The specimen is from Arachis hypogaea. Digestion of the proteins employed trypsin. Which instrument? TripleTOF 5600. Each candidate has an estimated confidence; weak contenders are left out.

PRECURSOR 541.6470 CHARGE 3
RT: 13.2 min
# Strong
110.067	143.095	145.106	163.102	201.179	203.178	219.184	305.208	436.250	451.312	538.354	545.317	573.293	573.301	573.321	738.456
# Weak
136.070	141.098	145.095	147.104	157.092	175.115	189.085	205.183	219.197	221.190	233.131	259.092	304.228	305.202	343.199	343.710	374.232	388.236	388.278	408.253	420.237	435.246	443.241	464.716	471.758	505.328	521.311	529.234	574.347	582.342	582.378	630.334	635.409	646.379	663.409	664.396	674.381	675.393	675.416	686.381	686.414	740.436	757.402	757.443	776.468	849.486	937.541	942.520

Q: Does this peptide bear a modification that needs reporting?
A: Yes. Mods: an iTRAQ 8-plex tag on the N-terminus and an iTRAQ 8-plex tag on K9.

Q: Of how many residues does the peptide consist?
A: 9 residues.

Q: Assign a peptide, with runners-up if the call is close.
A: [+304.2054]-MHIAQGVMK[+304.2054] (confident, 99%)

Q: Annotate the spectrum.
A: a1 at 408.253; b1 at 436.250; b5++ at 443.241; y1 at 451.312; b6++ at 471.758; a2 at 545.317; b2 at 573.321; y3-NH3 at 664.396; y4 at 738.456; b4 at 757.443; y5-NH3 at 849.486; y6 at 937.541; b6 at 942.520